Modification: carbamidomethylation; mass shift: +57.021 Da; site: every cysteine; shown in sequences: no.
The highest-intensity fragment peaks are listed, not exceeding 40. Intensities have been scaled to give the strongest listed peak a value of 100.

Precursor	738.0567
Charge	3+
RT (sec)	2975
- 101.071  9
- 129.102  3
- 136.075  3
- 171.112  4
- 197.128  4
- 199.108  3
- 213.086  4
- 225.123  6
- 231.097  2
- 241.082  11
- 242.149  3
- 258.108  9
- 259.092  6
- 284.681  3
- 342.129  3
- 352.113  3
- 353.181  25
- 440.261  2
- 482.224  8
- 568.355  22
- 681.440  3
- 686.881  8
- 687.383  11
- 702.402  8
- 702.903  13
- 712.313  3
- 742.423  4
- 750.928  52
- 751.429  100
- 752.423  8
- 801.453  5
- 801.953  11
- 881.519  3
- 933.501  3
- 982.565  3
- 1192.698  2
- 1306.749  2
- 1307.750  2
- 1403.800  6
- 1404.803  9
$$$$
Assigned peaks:
| m/z | ion |
|---|---|
| 101.07 | imm. Q |
| 129.10 | y1-H2O |
| 171.11 | TP-CO internal |
| 197.13 | a2 |
| 199.11 | TP internal |
| 213.09 | ET-H2O internal |
| 225.12 | b2 |
| 231.10 | ET internal |
| 241.08 | EE-H2O internal |
| 242.15 | LQ internal |
| 258.11 | QE internal |
| 259.09 | EE internal |
| 284.68 | y5^2 |
| 353.18 | b3 |
| 482.22 | b4 |
| 568.36 | y5 |
| 681.44 | y6 |
| 702.40 | y14^2 |
| 702.90 | y14^2 M+1 |
| 712.31 | b6 |
| 742.42 | y15-NH3^2 |
| 750.93 | y15^2 |
| 801.45 | y16^2 |
| 881.52 | y8 |
| 982.57 | y9 |
| 1192.70 | y11 |
| 1306.75 | y13 |
| 1307.75 | y13 M+1 |
| 1403.80 | y14 |
| 1404.80 | y14 M+1 |
Peptide candidates:
#1 (pyro)-QLQEETPPGGPLTEALPPARK (confident, 99%)
Modifications: cyclisation to pyroglutamate on the N-terminus
Monoisotopic mass: 2211.1535 Da
Cleavages seen: 12 of 20
From protein: NADH dehydrogenase [ubiquinone] 1 beta subcomplex subunit 9 (NDUFB9, Q9Y6M9)
Residues: 139-159
Taxon: Homo sapiens
Order not fixed by the main ion series: Q1-L2, P11-L12, E14-A15, P17-K21

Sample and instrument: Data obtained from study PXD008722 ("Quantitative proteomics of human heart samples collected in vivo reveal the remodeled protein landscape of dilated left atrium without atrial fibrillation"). Taxon: Homo sapiens. Sample details: material: right atrium biopsy; clinical group: mitral valve regurgitation; fraction: 9. Digestion protease: trypsin. MS instrument: Q Exactive | fragmentation: HCD.